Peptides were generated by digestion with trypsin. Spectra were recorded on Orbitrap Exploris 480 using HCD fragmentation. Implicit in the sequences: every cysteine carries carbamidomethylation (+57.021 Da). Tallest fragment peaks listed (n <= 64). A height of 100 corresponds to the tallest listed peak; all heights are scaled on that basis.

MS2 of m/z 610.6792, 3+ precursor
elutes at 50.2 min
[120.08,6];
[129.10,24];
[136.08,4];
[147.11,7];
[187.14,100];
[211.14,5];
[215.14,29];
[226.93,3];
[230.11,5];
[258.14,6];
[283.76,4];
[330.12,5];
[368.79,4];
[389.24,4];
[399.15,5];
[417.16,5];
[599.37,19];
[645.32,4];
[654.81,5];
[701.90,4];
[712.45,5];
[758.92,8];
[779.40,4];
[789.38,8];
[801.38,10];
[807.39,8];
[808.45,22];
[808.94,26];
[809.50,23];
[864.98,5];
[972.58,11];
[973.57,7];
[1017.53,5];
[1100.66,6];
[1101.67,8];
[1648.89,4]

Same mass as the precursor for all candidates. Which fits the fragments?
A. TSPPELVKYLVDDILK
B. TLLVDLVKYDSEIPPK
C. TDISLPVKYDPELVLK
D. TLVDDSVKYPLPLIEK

Result: D, TLVDDSVKYPLPLIEK.

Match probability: 0.99
Fragment matches:
147.11	y1
389.24	y3
599.37	y5
712.45	y6
972.58	y8
1100.66	y9
758.92	y13++
808.45	y14++
864.98	y15++
215.14	b2
129.10	y1-H2O
258.14	y2-H2O
187.14	a2
211.14	int. PL
417.16	int. VDDS
136.08	Imm-Y
808.94	y14++ iso1